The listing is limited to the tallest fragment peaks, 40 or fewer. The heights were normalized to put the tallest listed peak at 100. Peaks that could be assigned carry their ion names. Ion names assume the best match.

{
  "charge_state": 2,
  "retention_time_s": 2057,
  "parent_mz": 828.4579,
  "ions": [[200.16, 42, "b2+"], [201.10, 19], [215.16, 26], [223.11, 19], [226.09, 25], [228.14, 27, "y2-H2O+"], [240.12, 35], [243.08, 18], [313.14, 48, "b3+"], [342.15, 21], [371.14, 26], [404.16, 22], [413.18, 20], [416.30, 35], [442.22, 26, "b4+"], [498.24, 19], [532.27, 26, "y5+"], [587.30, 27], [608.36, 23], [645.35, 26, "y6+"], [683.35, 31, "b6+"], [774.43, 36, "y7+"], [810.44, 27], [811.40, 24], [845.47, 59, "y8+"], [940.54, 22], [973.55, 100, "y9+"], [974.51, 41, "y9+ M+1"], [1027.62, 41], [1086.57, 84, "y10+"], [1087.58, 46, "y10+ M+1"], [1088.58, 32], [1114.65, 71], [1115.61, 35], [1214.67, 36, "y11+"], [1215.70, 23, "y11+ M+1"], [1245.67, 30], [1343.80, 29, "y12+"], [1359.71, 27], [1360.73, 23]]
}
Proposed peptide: AQLEKLQAEISQAAR (near certain)
Mods: none | Chemical formula: C70H122N22O24 | Calculated mass: 1654.9002 Da | Matched intensity: 51% | Bond coverage: 9 of 14 | Residues the ladder does not order: A1-Q2, S11-R15

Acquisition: The sample derives from Homo sapiens. Experimental condition: strain: HEK293A; material: cells; genotype: co-transfected NTD-RRP1B and CTD-PP1g split TurboID; treatment: biotin labeling; time: 4 h biotin labeling; extract: streptavidin affinity purification, on-bead digestion. The proteins were cleaved with trypsin. Spectra were recorded on LTQ Orbitrap using HCD fragmentation. Expect fragment mass errors of up to 0.5 m/z.